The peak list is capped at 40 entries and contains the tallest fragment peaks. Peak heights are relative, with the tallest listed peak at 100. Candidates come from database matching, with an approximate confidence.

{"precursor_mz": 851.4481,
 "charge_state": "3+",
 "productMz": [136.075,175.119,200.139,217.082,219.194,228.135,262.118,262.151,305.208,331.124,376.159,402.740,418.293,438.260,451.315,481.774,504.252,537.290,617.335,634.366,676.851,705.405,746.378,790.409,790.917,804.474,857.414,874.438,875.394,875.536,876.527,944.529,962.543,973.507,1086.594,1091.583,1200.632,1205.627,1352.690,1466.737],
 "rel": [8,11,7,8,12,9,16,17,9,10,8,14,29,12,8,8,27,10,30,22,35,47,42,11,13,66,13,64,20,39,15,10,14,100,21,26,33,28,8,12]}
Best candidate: [iTRAQ8plex]-ITDAVASENFNIVQQ[Deamidated]INQSR (prob. 98%)
Molecular formula: C102[13C]7H178N31[15N]O38
Theoretical neutral mass: 2551.3185 Da
Error: +1.6 ppm
Intensity explained: 76%
Cleavages seen: 16 of 19
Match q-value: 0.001
Protein match: phosphoglycerate dehydrogenase (PHATRDRAFT_45592, B7FY72)
Location: 373-392
Protein's organism: Phaeodactylum tricornutum
Observed mass: 2551.322 Da
Annotated peaks: 175.119 y1 | 262.151 y2 | 504.252 y4 | 617.335 y5 | 746.378 y6 | 874.438 y7 | 973.507 y8 | 1086.594 y9 | 1200.632 y10 | 418.293 b1 | 634.366 b3 | 705.405 b4 | 804.474 b5 | 962.543 b7 | 1091.583 b8 | 1205.627 b9 | 1352.690 b10 | 1466.737 b11 | 857.414 y7-17 | 944.529 b7-18 | 200.139 internal-NI-28 | 217.082 internal-TD | 228.135 internal-NI | 262.118 internal-NF | 331.124 internal-SEN | 376.159 internal-NFN

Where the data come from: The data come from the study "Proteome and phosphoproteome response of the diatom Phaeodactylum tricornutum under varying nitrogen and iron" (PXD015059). organism=Phaeodactylum tricornutum. Sample conditions: material: cells. Proteins were cut into peptides with trypsin. The data come from LTQ Orbitrap Velos.